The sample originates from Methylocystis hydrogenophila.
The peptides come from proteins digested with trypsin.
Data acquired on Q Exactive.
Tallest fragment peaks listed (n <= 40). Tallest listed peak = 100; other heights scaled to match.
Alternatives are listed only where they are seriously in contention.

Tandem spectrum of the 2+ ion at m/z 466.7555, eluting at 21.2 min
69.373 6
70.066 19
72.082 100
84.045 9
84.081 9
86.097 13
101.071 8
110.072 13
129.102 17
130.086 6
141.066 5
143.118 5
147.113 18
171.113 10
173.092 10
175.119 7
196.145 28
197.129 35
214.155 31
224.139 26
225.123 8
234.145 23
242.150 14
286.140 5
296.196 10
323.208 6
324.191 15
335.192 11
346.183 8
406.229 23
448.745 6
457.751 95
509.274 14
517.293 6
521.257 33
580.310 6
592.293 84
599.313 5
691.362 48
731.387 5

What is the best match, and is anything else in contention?
QLVADATSK
Confidence in the match: 0.99

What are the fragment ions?
72.082 is imm(V), 457.751 is p-H2O^2, 592.293 is y6, 691.362 is y7, 521.257 is y5, 214.155 is a2, 224.139 is b2-H2O, 234.145 is y2, 406.229 is y4, 147.113 is y1, 129.102 is y1-H2O, 324.191 is b3-NH3, 242.150 is b2, 509.274 is b5-H2O, 86.097 is imm(L/I), 335.192 is y3, 173.092 is internal-AT, 171.113 is internal-VA, 84.081 is imm(K-NH3), 84.045 is imm(Q-NH3), 101.071 is a1, 346.183 is y7^2, 225.123 is b2-NH3, 130.086 is y1-NH3, 580.310 is b6-H2O, 323.208 is b3-H2O, 286.140 is internal-VAD, 143.118 is internal-VA-CO

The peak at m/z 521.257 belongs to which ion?
m/z 521.257 = y5; the last 5 residues (DATSK), charge 1+.